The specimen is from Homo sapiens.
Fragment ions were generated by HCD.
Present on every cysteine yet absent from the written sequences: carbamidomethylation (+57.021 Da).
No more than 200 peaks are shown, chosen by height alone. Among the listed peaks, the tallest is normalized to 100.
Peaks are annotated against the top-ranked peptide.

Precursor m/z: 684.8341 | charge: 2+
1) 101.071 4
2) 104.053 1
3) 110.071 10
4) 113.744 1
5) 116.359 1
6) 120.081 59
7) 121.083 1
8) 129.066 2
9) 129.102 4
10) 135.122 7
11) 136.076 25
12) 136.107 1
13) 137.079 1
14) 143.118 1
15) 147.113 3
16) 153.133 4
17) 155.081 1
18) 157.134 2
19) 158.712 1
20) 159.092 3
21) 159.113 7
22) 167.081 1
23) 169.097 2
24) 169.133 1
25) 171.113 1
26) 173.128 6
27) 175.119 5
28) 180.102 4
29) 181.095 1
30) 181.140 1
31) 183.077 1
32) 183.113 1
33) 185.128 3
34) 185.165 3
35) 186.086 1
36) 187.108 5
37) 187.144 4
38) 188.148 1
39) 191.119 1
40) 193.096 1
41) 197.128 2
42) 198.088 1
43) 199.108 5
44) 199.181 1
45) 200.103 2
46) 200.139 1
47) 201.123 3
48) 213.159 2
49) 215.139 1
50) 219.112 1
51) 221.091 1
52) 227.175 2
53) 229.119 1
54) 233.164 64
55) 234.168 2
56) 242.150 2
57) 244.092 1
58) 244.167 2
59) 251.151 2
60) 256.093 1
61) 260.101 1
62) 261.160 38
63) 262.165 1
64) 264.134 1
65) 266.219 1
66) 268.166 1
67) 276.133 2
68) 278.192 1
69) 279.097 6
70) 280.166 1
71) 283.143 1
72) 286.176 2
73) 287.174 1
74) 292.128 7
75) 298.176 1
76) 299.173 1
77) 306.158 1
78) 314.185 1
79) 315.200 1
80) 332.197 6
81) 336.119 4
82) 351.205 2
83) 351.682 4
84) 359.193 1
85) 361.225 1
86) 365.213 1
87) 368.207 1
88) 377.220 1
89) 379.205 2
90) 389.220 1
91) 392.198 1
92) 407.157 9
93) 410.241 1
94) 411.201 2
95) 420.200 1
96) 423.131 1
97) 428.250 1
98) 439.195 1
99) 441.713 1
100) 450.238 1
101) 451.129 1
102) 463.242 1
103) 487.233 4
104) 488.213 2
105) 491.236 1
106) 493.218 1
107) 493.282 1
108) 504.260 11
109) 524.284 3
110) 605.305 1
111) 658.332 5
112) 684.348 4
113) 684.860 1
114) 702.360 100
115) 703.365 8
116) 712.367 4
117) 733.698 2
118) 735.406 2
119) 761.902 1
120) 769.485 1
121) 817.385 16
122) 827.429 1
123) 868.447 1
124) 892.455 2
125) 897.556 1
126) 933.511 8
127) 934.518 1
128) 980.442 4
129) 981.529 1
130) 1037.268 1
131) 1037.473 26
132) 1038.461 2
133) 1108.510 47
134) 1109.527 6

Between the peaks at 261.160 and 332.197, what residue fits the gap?
The two peaks differ by 71.037; this matches alanine (A), residue mass 71.037.

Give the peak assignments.
y1 +R (175.119) | y2 +M (306.158) | y4 +PT (504.260) | y5 +T (605.305) | y6 +P (702.360) | y6(2+) (351.682) | y7 +D (817.385) | y8 +Y (980.442) | y9 +G (1037.473) | y10 +A (1108.510) | b2 +FL (261.160) | b3 +A (332.197) | b4 +G (389.220) | y4-17 (487.233) | b3-18 (314.185) | a2 (233.164) | a4 (361.225) | int(AG-28) (101.071) | int(AG) (129.066) | int(LA-28) (157.134) | int(PT-28) (171.113) | int(PT-18) (181.095) | int(LA) (185.128) | int(GY-28) (193.096) | int(PT) (199.108) | int(GY) (221.091) | int(LAG) (242.150) | int(YD) (279.097) | int(AGY) (292.128) | int(GYD) (336.119) | int(AGYD) (407.157) | imm M (104.053) | imm F (120.081) | imm Y (136.076) | imm F isotope (121.083) | imm Y isotope (137.079) | a2 isotope (234.168) | b2 isotope (262.165) | y6 isotope (703.365)

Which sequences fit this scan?
FLAGYDPTPTMR (almost certain, 99%)

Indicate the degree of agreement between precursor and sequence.
A theoretical m/z of 684.8345 puts the error at -0.5 ppm.

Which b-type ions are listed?
b2, b3 and b4.

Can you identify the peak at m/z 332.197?
The peak at m/z 332.197 is the ion b3, which here means the first 3 residues (FLA), charge 1+.

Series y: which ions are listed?
y1, y2, y4, y5, y6, y7, y8, y9 and y10.